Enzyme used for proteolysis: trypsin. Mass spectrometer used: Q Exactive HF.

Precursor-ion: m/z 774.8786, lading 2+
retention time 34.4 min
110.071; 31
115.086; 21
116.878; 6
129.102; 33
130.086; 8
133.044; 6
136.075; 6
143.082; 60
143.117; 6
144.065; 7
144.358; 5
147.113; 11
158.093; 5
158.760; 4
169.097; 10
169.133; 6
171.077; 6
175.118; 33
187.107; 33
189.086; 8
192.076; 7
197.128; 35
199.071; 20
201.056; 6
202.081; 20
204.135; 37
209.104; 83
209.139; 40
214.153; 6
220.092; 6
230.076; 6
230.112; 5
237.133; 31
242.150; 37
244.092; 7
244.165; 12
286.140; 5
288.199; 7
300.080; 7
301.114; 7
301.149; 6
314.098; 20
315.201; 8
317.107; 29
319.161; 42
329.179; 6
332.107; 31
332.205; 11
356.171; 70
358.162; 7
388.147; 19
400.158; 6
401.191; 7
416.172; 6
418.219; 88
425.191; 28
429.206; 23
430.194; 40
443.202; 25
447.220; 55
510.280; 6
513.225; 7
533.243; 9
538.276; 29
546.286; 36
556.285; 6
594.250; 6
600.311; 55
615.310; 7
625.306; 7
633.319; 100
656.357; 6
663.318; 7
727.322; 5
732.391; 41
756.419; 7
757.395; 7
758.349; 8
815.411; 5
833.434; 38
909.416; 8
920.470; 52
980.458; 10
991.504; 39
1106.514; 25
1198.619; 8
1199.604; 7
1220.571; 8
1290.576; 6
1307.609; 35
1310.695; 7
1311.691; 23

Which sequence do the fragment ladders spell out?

For precursor m/z 774.8786 and charge 2+: neutral mass 1547.743 Da.

We read the y series from the C-terminus, starting from water plus a proton (19.018):
y1 147.113: +128.095 = K
y2 204.135: +57.022 = G
y3 319.161: +115.026 = D
y4 447.220: +128.059 = Q
y5 546.286: +99.066 = V
y6 633.319: +87.033 = S
y7 732.391: +99.072 = V
y8 833.434: +101.043 = T
y9 920.470: +87.036 = S
y10 991.504: +71.034 = A
y12 1220.571: +229.067 = a gap, perhaps D + N
y13 1307.609: +87.038 = S
MH+ - last y ion: 241.14 = a gap, perhaps L/I + Q

b series, read from the N-terminus, beginning at a proton (1.007):
b2 143.082: +142.075 = maybe A + A
b3 242.150: +99.068 = V
b4 329.179: +87.029 = S

Partial sequence: <gap 142.075>VS<gap 229.067>ASTVSVQDGK.

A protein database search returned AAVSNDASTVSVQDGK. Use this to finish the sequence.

142.075: AA, 142.074 by calculation
229.067: ND, 229.070 by calculation
Peptide mass: 1547.743 Da (calculated).

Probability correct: 99%
Peak assignments:
633.319 y6
143.082 b2
447.220 y4
920.470 y9
319.161 y3
732.391 y7
430.194 y4-NH3
991.504 y10
833.434 y8
204.135 y2
242.150 b3
546.286 y5
1307.609 y13
129.102 y1-H2O
187.107 y2-NH3
317.107 internal-SND
429.206 y4-H2O
115.086 a2
202.081 internal-SN
388.147 internal-SNDA
147.113 y1
1220.571 y12
130.086 y1-NH3
189.086 internal-ST
615.310 y6-H2O
244.092 internal-QD
301.114 internal-NDA
301.149 y3-H2O
230.076 internal-ND
171.077 internal-ST-H2O
214.153 a3
329.179 b4
1290.576 y13-NH3